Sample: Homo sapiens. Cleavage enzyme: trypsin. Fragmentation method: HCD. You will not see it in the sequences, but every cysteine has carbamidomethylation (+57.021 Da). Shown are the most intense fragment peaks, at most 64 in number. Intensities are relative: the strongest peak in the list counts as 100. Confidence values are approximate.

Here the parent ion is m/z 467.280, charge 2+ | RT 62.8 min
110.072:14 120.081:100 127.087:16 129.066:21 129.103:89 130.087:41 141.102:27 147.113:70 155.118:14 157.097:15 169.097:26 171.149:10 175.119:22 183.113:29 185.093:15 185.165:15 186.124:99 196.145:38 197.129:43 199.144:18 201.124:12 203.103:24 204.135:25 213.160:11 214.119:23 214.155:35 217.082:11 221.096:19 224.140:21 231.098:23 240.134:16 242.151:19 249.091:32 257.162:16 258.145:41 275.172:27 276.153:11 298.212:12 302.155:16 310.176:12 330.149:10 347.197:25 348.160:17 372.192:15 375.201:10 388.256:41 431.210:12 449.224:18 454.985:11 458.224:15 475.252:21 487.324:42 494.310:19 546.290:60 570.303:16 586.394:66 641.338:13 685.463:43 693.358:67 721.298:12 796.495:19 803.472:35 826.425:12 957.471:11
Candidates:
  M[Oxidation]TVVVLQK, 90%
Molecular formula: C41H76N10O12S
Calculated mass: 932.5365 Da
Explained intensity: 33%
Protein's organism: Homo sapiens
Measured neutral mass: 932.545 Da
Order not shown by the fragments: M1-T2
Peak identities: y1-H2O+ (129.103); y1+ (147.113); y5+ (586.394); y6+ (685.463); y4+ (487.324); y2-NH3+ (258.145); y1-NH3+ (130.087); y3+ (388.256); b2+ (249.091); y2+ (275.172); a2+ (221.096); b3+ (348.160); y2-H2O+ (257.162); b2-CH4SO+ (185.093); VVV internal (298.212); b3-H2O+ (330.149)